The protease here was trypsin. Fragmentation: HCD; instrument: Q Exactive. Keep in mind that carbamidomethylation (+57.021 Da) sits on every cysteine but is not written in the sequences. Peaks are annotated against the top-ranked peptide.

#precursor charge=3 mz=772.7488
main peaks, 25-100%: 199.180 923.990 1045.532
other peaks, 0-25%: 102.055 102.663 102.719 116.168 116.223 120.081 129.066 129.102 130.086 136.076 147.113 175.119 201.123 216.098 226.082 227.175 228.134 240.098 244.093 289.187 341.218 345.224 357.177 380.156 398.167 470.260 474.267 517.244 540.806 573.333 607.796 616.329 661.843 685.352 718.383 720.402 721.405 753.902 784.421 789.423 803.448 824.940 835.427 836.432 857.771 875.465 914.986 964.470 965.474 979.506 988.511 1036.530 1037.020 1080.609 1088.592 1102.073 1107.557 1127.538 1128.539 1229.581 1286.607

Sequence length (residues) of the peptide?
22 residues long.

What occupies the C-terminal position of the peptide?
Arginine, i.e. R.

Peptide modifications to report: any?
No reportable modification.

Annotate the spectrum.
  102.06 immonium E
  136.08 immonium Y
  175.12 y1
  199.18 a2
  216.10 internal-NE-28
  226.08 internal-NE-18
  227.18 b2
  228.13 internal-IN
  244.09 internal-NE
  341.22 b3
  357.18 internal-INE
  470.26 b4
  661.84 y12^2+
  718.38 y13^2+
  753.90 y14^2+
  789.42 y15^2+
  803.45 y7
  824.94 y16^2+
  875.47 y17^2+
  914.99 y18-18^2+
  923.99 y18^2+
  979.51 y19-18^2+
  988.51 y19^2+
  1036.53 y20-18^2+
  1037.02 y20-17^2+
  1045.53 y20^2+
  1102.07 y21^2+

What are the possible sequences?
IINEPTAAAIAYGLDRTGKGER
Assignment confidence: 0.99

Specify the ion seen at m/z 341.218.
Assignment for m/z 341.218: b3, i.e. the first 3 residues (IIN), charge 1+.